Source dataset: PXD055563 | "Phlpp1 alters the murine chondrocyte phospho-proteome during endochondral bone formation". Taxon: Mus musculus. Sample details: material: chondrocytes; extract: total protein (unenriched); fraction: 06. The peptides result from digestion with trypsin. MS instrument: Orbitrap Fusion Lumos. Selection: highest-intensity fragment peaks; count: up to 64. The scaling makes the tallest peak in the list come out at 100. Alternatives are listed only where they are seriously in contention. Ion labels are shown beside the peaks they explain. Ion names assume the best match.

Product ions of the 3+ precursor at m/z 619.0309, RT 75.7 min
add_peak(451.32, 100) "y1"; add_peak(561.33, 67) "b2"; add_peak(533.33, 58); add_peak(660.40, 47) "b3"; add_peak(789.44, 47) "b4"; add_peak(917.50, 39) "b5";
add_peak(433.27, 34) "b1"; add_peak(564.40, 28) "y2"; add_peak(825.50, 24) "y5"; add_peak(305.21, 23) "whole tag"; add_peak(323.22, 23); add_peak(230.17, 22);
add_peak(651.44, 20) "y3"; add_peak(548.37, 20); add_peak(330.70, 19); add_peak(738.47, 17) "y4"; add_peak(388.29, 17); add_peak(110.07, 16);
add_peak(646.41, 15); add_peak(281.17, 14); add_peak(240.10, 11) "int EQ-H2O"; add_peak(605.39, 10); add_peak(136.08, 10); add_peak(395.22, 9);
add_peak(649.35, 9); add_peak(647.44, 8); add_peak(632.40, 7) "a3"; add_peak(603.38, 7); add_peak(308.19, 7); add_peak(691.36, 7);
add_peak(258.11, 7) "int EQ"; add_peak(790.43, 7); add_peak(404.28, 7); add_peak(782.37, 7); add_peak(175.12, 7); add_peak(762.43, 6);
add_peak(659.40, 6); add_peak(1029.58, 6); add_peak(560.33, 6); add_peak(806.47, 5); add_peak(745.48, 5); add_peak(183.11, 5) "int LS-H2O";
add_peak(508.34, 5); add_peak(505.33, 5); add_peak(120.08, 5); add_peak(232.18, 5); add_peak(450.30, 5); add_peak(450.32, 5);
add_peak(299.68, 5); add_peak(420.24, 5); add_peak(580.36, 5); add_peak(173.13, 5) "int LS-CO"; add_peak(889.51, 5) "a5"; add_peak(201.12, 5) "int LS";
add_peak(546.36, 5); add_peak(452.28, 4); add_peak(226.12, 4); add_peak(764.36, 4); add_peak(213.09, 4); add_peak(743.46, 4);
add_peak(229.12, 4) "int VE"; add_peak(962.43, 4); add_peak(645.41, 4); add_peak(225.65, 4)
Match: (+304.21)-QQVEQLSSSLK(+304.21) (confident, 99%)
Mods: a TMTpro tag on the N-terminus and a TMTpro tag on K11; Error: +0.1 ppm; Cleavages seen: 10 of 10; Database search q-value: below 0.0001; Neutral mass: 1854.071 Da